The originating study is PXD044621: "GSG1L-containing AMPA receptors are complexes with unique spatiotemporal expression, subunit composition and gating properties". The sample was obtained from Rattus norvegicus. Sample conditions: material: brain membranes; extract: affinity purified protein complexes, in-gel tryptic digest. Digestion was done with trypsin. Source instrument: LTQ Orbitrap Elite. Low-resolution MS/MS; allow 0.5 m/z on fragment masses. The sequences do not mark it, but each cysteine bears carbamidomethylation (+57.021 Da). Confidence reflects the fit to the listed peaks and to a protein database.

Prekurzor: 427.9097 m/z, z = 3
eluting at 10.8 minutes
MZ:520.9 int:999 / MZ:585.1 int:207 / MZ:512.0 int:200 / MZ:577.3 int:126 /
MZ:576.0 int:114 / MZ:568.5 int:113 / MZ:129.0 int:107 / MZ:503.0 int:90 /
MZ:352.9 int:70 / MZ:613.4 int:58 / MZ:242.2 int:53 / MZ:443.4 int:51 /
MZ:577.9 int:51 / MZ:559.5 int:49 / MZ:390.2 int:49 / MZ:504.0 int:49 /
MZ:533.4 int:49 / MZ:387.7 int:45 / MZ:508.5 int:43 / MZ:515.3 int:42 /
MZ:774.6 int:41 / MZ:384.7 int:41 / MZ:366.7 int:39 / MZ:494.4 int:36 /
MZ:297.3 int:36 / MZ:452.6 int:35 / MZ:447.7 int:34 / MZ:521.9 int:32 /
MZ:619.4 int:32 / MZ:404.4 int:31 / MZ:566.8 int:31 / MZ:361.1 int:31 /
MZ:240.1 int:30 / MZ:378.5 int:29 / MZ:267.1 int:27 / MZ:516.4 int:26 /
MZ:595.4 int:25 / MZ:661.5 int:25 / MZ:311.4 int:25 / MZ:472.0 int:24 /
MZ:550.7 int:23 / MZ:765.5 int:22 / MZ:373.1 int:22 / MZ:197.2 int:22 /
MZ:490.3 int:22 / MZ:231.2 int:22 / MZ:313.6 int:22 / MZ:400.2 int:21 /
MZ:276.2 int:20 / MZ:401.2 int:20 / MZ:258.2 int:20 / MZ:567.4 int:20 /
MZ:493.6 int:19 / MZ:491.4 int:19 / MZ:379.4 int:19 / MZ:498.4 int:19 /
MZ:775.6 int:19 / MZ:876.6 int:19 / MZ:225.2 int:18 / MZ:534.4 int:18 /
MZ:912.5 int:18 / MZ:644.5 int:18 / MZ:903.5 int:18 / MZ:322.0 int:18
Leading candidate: IKHELQEKEK
How sure: 99%
Not ruled out: none close
PTMs: none
Elemental formula: C56H96N16O18
Backbone bonds with an ion: 9 of 9
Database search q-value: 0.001
Protein match: Golgin B1 (Golgb1, G3V6A8)
Location: 147-156
Organism: Rattus norvegicus
Neutral mass: 1280.707 Da
Fragment assignments:
- 242.2: b2
- 276.2: y2
- 311.4: b5++
- 404.4: y3
- 452.6: y7++
- 508.5: b4
- 512.0: y8-H2O++
- 520.9: y8++
- 533.4: y4
- 534.4: y4 isotope
- 568.5: b9++
- 576.0: y9-H2O++
- 585.1: y9++
- 661.5: y5
- 774.6: y6
- 775.6: y6 isotope